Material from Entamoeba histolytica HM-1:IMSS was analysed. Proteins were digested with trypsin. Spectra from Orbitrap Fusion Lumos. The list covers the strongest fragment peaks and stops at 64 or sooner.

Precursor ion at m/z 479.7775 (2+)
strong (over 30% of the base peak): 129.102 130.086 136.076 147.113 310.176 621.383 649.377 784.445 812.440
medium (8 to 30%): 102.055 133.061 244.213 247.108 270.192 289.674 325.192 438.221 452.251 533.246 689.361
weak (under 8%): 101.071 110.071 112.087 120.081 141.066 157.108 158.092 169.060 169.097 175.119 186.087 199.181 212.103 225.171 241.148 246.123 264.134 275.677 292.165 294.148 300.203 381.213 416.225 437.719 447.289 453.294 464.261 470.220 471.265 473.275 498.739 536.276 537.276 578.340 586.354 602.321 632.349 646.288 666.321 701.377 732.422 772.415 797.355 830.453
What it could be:
1. RIPNPAYK: 99%
Modifications: none
Elemental formula: C44H71N13O11
Monoisotopic mass: 957.5396 Da
Share of listed intensity explained: 72%
Backbone bonds with an ion: 5 of 7
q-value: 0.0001
Protein: Calreticulin (CRT, P83003)
Protein positions: 272-279
Protein's organism: Entamoeba histolytica
Annotated peaks: 649.38 (b6), 136.08 (imm. Y), 147.11 (y1), 129.10 (y1-H2O), 310.18 (y2), 621.38 (a6), 812.44 (b7), 130.09 (y1-NH3), 784.45 (a7), 289.67 (b5++), 325.19 (b6++), 270.19 (b2), 689.36 (y6), 292.17 (y2-H2O), 241.15 (b4++), 212.10 (PN internal), 471.27 (parent-NH3++), 169.10 (PA internal), 632.35 (b6-NH3), 464.26 (b4-NH3), 578.34 (b5), 112.09 (imm. R-NH3), 381.21 (y3)